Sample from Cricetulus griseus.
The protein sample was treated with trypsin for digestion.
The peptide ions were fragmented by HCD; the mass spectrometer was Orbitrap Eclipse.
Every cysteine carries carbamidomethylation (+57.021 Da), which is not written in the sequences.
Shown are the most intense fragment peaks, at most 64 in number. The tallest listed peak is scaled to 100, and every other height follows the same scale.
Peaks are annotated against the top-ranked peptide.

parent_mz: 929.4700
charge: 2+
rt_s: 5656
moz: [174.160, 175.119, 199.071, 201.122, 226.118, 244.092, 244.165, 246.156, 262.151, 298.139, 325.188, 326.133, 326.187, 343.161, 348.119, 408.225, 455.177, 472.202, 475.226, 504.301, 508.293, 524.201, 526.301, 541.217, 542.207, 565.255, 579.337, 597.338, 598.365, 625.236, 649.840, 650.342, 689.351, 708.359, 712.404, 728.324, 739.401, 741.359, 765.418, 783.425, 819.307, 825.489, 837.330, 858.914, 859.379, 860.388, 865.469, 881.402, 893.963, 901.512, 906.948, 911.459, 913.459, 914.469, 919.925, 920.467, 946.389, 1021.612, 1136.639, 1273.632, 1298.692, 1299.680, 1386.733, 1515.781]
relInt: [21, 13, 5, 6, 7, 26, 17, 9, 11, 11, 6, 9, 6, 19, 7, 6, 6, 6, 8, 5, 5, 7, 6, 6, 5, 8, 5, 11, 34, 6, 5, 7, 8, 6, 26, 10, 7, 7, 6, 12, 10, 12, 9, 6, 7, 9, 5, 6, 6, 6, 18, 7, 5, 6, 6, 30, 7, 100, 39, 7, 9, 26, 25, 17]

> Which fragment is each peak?
y1 175.119
y5 598.365
y6 712.404
y7 825.489
y9 1021.612
y10 1136.639
y12 1386.733
y13 1515.781
b2 244.092
b3 343.161
b4 472.202
b7 837.330
b3-NH3 326.133
b4-NH3 455.177
b5-NH3 542.207
b7-H2O 819.307
precursor-H2O^2 920.467
int. LNP 325.188

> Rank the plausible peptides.
  QDVESYDPVLNPVLNR (99%)